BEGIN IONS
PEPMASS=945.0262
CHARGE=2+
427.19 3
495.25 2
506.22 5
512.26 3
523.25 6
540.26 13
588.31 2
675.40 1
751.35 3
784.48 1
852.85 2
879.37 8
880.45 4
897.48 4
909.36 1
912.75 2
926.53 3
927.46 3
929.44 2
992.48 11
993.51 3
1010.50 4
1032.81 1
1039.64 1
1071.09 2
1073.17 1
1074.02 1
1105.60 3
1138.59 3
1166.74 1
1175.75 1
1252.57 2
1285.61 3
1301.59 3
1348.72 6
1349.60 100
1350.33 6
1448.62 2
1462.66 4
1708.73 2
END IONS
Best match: LANQIPFIIQYFM[Oxidation]LR[Label:13C(6)], probability 99%
Mods: oxidation on M13 and a heavy SILAC label on R15
Elemental formula: C84[13C]6H139N21O21S
Intensity explained: 75%
Species: Homo sapiens
Peak identities: b4+ at 427.19 | a5+ at 512.26 | b5-NH3+ at 523.25 | b5+ at 540.26 | y4+ at 588.31 | y5+ at 751.35 | y13++ at 852.85 | y6+ at 879.37 | b8+ at 897.48 | y7+ at 992.48 | b9+ at 1010.50 | y8+ at 1105.60 | b10+ at 1138.59 | b11+ at 1301.59 | y10+ at 1349.60 | y11+ at 1462.66

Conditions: Species sampled: Homo sapiens. Recorded for this sample: strain: 293T; material: cell lysate; extract: streptavidin affinity purification. The digest was prepared with trypsin. Mass spectrometer used: LTQ Orbitrap Velos. The fragment scans are low resolution (about ±0.5 m/z).